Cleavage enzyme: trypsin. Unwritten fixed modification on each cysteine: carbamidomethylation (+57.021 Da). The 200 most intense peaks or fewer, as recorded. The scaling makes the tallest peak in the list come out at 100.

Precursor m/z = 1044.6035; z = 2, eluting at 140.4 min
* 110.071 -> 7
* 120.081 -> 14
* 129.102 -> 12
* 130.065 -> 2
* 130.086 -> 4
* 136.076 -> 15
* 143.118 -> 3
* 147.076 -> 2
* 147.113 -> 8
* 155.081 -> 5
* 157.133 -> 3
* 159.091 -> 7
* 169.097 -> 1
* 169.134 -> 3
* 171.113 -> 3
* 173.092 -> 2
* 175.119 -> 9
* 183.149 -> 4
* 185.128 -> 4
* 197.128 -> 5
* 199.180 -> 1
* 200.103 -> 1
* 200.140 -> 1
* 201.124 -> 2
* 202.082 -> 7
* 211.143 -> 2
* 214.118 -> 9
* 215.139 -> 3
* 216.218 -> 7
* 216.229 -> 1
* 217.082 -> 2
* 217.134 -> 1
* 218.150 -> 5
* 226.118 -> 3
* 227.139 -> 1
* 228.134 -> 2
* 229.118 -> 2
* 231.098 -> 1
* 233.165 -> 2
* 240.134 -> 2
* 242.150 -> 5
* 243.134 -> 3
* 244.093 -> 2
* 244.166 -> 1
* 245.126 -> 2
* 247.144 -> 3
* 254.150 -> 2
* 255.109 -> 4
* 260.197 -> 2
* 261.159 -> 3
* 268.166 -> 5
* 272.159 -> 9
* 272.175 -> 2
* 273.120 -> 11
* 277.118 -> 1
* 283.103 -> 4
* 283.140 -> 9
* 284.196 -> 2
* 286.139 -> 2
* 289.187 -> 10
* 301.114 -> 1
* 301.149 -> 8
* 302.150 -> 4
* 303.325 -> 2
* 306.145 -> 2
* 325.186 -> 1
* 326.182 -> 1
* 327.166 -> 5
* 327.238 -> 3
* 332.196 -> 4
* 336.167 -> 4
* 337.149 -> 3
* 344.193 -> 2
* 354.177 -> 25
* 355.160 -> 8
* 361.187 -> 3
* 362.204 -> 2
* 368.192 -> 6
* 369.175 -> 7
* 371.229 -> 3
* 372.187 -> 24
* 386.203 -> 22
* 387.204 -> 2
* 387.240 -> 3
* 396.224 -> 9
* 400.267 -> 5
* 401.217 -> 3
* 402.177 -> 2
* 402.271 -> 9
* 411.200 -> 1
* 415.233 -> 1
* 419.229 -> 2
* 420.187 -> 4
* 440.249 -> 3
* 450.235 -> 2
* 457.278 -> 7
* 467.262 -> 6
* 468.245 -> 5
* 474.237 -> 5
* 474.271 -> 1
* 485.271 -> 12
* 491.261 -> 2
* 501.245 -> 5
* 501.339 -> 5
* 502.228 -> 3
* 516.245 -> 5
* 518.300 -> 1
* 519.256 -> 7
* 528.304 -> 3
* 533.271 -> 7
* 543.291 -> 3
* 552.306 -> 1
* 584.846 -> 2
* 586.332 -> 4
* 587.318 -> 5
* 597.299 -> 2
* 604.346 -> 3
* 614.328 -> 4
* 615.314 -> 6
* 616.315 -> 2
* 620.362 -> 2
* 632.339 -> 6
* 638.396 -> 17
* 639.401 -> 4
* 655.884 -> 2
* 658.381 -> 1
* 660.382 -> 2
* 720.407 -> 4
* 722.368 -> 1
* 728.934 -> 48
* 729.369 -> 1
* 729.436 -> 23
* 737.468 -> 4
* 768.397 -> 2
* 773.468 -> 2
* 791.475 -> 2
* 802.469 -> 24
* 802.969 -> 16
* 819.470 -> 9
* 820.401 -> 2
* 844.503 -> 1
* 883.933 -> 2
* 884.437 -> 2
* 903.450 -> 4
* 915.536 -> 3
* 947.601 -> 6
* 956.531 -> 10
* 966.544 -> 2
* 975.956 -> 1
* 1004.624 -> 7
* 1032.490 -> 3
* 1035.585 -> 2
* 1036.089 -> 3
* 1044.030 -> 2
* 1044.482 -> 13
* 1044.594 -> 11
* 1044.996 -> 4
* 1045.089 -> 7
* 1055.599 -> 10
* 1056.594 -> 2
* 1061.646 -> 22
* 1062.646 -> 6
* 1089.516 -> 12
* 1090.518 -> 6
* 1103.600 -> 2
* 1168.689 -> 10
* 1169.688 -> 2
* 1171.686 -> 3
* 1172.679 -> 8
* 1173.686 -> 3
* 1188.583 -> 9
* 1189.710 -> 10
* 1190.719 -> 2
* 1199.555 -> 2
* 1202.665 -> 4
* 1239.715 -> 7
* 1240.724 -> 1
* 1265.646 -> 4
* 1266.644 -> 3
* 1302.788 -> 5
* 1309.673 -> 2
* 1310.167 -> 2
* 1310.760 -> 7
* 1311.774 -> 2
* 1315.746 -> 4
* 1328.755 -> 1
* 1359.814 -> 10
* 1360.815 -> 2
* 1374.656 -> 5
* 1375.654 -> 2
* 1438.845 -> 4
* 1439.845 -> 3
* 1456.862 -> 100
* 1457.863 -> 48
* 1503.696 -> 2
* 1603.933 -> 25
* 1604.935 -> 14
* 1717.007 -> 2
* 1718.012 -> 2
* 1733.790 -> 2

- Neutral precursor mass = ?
  2087.192 Da, from (m/z − 1.00728) × 2.

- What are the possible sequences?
  VNSAIFPGLQGGPLVHVIAAK (confidence 0.98)

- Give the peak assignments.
  immonium H 110.071
immonium F 120.081
y1-H2O 129.102
y1-NH3 130.086
int GL-CO 143.118
y1 147.113
int PG 155.081
int AI-CO 157.133
int GL 171.113
int PL-CO 183.149
int AI 185.128
y2-H2O 200.140
y2-NH3 201.124
int NS 202.082
int PL 211.143
b2 214.118
int FP-CO 217.134
y2 218.150
int IF-CO 233.165
int LQ 242.150
int FP 245.126
int NSA-H2O 255.109
int IF 261.159
int PGL 268.166
y3-NH3 272.159
int NSA 273.120
b3-H2O 283.140
int VIA 284.196
y3 289.187
b3 301.149
int FPG 302.150
int GGPL 325.186
int AIF 332.196
a4 344.193
b4-H2O 354.177
b4-NH3 355.160
b4 372.187
int NSAI 386.203
int NSAI M+1 387.204
int PGLQ 396.224
y4 402.271
int IFPG 415.233
int SAIF 419.229
a5 457.278
b5-H2O 467.262
b5-NH3 468.245
b5 485.271
y5 501.339
a6 604.346
b6-H2O 614.328
b6-NH3 615.314
b6-NH3 M+1 616.315
b6 632.339
y6 638.396
y6 M+1 639.401
y15++ 728.934
y15++ M+1 729.436
y7 737.468
b8-H2O 768.397
y16++ 802.469
y16++ M+1 802.969
y9 947.601
y10 1004.624
prec-NH3++ 1036.089
prec++ 1044.594
prec++ M+1 1045.089
y11 1061.646
y11 M+1 1062.646
y12-NH3 1172.679
y12-NH3 M+1 1173.686
y12 1189.710
y12 M+1 1190.719
y13 1302.788
y14 1359.814
y14 M+1 1360.815
y15 1456.862
y15 M+1 1457.863
y16 1603.933
y16 M+1 1604.935
y17 1717.007
y17 M+1 1718.012

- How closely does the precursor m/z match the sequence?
  The m/z calculates to 1044.6018, so the error is +1.6 ppm.

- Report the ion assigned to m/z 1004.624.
  The signal at m/z 1004.624 corresponds to y10, namely the last 10 residues (GPLVHVIAAK), charge 1+.

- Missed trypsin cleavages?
  None present.